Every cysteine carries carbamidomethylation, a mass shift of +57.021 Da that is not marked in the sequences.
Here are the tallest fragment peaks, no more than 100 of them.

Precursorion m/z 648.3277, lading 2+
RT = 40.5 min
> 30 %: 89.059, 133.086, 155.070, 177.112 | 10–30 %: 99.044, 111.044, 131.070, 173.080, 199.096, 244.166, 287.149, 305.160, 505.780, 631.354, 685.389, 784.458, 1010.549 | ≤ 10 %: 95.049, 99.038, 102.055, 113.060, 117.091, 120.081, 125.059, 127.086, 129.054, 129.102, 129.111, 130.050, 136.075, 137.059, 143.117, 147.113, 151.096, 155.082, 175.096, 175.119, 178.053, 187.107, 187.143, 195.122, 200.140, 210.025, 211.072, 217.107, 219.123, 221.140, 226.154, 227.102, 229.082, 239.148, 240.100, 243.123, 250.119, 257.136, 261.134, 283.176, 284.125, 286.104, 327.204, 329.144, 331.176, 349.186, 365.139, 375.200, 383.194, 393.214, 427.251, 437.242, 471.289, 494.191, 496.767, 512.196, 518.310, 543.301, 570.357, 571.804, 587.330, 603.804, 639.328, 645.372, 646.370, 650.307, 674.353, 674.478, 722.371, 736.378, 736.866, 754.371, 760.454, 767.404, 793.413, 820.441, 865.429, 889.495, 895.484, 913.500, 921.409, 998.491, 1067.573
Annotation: immonium E (102.055), y1-H2O (129.102), y1 (147.113), b2-H2O (211.072), y2-H2O (226.154), b2 (229.082), y2 (244.166), b3 (286.104), y4 (471.289), b5-H2O (494.191), y9 2+ (505.780), b5 (512.196), y5 (570.357), prec-H2O 2+ (639.328), y6 (685.389), y7 (784.458), y8-H2O (895.484), y8 (913.500), y9 (1010.549), y10 (1067.573)
Peptide call: [Formyl]-AEGPEVDVNLPK
Reliability: 85%
Other possibilities: none found
Monoisotopic mass: 1294.6405 Da | Precursor error: +0.3 ppm | Explained intensity: 20% | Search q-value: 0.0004 | Protein match: AHNAK nucleoprotein (Ahnak, E9Q616) | Species: Mus musculus | Measured neutral mass: 1294.641 Da | Order not shown by the fragments: A1-E2, N9-L10

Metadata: The biological source of the sample is Mus musculus. Sample details: material: keratinocytes; genotype: Cre-inducible TurboID-MAP3K1 transgenic. The digest was prepared with trypsin. Instrument and fragmentation method: Orbitrap Eclipse, HCD.